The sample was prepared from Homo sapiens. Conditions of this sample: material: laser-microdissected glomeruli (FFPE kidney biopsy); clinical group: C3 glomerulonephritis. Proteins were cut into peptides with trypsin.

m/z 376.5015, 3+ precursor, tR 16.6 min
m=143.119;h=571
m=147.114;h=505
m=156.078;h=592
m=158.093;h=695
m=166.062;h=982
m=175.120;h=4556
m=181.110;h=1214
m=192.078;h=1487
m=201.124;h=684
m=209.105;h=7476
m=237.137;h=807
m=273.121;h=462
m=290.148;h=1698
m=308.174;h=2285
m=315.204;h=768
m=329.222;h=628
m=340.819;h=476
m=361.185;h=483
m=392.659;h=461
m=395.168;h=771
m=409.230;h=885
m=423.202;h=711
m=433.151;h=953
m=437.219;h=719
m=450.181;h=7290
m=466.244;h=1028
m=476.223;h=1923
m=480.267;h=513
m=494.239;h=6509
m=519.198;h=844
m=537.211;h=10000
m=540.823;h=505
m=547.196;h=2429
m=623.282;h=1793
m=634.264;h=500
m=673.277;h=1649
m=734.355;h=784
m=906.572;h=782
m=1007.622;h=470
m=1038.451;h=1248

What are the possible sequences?
AHVEGPSC(cam)DR (99%)

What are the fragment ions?
y1-NH3: 158.093
y1: 175.120
a2: 181.110
b2: 209.105
internal HV: 237.137
y2-NH3: 273.121
y2: 290.148
b3: 308.174
internal HVEG: 423.202
y3-NH3: 433.151
b4: 437.219
y3: 450.181
a5: 466.244
b5-H2O: 476.223
b5: 494.239
y4-H2O: 519.198
y4: 537.211
y5: 634.264
y6-H2O: 673.277
y9-H2O: 1038.451

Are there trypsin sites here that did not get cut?
The peptide contains none.

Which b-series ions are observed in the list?
b2, b3, b4 and b5.